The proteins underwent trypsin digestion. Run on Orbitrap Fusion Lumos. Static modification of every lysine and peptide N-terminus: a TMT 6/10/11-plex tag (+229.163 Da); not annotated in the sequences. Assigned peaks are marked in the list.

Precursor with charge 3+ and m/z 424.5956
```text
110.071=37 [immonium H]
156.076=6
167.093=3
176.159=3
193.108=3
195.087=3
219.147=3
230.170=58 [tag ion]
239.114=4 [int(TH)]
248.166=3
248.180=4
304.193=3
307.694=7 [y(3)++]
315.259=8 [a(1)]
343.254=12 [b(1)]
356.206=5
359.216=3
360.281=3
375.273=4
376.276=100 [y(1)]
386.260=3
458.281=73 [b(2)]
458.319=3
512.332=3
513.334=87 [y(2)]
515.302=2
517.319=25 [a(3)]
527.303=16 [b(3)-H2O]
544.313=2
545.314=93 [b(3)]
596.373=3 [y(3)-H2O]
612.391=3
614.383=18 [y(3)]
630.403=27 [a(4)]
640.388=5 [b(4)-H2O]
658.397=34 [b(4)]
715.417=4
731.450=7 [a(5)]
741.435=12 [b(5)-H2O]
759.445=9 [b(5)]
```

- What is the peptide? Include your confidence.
  1) LDSLTHK 0.99

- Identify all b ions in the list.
  b1, b2, b3, b4 and b5.

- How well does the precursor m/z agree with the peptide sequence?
  With a calculated m/z of 424.5956, the error comes to -0.1 ppm.

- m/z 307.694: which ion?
  The peak at m/z 307.694 belongs to y(3)++, i.e. the last 3 residues (THK), charge 2+.

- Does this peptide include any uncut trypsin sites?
  Count: 0.